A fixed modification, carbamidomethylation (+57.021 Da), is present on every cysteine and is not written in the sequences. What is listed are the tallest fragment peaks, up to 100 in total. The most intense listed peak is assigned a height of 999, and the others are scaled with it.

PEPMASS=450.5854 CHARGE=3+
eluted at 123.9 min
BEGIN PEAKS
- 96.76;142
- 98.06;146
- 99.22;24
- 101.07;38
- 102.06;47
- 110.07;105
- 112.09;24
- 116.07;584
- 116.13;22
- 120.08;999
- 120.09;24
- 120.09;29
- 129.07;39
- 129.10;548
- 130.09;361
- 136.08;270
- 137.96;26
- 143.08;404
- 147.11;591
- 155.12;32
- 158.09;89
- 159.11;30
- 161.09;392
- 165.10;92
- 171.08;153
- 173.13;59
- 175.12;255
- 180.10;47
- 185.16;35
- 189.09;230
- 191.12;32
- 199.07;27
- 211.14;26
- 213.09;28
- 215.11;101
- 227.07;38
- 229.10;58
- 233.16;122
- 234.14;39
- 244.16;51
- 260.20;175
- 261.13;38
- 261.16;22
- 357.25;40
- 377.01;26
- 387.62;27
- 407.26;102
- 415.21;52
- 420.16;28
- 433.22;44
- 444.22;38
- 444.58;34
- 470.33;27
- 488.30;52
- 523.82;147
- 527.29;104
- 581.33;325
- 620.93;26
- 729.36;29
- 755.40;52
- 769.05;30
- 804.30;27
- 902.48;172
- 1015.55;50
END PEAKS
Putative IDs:
- STDATRPTIFIK (high)
PTMs: none
Mass error: -0.5 ppm
Backbone bonds with an ion: 7 of 11
From protein: Serine protease K12H4.7 (TRIADDRAFT_63413, B3S9X4)
Position in protein: 390-401
Fragment ions: 120.08: imm. F; 147.11: y_1; 129.10: y_1-H2O; 161.09: a_2; 130.09: y_1-NH3; 581.33: y_10^2; 189.09: b_2; 260.20: y_2; 171.08: b_2-H2O; 523.82: y_9^2; 233.16: int IF-CO; 407.26: y_3; 488.30: y_8^2; 444.22: int DATR; 444.58: p-H2O^3; 729.36: b_7; 112.09: imm. R-NH3; 261.16: int IF

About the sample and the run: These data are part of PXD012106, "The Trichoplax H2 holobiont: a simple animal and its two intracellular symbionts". Taxonomy: Trichoplax sp. H2. Sample details: material: whole animals. The peptides come from proteins digested with trypsin. Fragmentation was carried out by HCD, with Q Exactive as the instrument.